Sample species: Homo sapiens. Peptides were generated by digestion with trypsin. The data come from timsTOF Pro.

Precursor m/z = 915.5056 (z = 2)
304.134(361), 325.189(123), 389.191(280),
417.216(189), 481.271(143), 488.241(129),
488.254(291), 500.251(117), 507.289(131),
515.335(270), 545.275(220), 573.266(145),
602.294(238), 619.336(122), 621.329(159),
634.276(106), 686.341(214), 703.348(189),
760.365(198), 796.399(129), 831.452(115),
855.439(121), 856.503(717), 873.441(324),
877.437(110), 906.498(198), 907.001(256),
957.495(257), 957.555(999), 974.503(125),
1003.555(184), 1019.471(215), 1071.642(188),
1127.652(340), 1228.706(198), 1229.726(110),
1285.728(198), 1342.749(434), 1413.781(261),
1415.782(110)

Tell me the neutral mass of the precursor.
Evaluating 2 × (m/z − 1.00728) gives 1828.997 Da.

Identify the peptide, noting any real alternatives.
VGM(ox)IAGGTGITPMLQVIR
Confidence in the match: very strong, 99%

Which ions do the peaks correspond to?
{"515.335": "y(4)", "856.503": "y(7)", "957.555": "y(8)", "1127.652": "y(10)", "1228.706": "y(11)", "1285.728": "y(12)", "1342.749": "y(13)", "1413.781": "y(14)", "304.134": "b(3)", "417.216": "b(4)", "488.254": "b(5)", "545.275": "b(6)", "602.294": "b(7)", "703.348": "b(8)", "760.365": "b(9)", "873.441": "b(10)", "974.503": "b(11)", "855.439": "b(10)-H2O", "906.498": "parent-H2O 2+", "907.001": "parent-NH3 2+"}

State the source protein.
NADH-cytochrome b5 reductase 3 (CYB5R3, P00387), residues 175 to 192.